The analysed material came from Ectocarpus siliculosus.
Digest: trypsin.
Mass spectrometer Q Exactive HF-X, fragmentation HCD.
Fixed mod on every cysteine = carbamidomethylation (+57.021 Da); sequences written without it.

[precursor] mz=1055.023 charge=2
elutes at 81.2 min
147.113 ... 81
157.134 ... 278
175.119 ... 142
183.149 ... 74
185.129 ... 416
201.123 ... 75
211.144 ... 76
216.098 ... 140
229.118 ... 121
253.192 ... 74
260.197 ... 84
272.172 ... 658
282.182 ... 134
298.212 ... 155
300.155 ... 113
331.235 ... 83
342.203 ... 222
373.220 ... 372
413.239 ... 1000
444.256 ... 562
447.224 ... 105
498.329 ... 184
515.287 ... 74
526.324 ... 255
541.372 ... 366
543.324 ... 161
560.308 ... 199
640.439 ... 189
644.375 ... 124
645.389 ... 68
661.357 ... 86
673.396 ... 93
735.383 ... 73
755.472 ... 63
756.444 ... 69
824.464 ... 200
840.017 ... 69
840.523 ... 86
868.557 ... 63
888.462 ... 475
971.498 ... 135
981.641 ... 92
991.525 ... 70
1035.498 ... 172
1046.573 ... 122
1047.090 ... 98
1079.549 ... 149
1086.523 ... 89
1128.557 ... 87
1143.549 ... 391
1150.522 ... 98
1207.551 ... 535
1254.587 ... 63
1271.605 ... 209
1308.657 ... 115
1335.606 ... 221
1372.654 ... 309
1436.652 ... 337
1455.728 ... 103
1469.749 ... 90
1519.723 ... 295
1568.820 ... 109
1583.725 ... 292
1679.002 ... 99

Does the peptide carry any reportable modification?
Yes. To report: oxidation on M11 and oxidation on M13.

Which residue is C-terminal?
Arginine (R).

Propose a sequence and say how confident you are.
AILDIFTQGDM[Oxidation]PM[Oxidation]TVATPR
Chance of being right: 0.99
Alternatives: nothing close

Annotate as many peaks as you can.
mz,ion
175.12,y1
272.17,y2
373.22,y3
444.26,y4
543.32,y5
644.38,y6
888.46,y8
1035.50,y9
1150.52,y10
1207.55,y11
1335.61,y12
1436.65,y13
1583.73,y14
185.13,b2
298.21,b3
413.24,b4
526.32,b5
673.40,b6
824.46,y8-CH4SO
971.50,y9-CH4SO
1086.52,y10-CH4SO
1143.55,y11-CH4SO
1271.61,y12-CH4SO
1372.65,y13-CH4SO
1519.72,y14-CH4SO
157.13,a2
498.33,a5
201.12,internal TV
229.12,internal LD
342.20,internal ILD

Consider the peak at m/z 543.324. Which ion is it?
The peak at m/z 543.324 is the ion y5, which here means the last 5 residues (VATPR), charge 1+.

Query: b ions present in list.
b2, b3, b4, b5 and b6.

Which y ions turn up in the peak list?
y1, y2, y3, y4, y5, y6, y8, y9, y10, y11, y12, y13 and y14.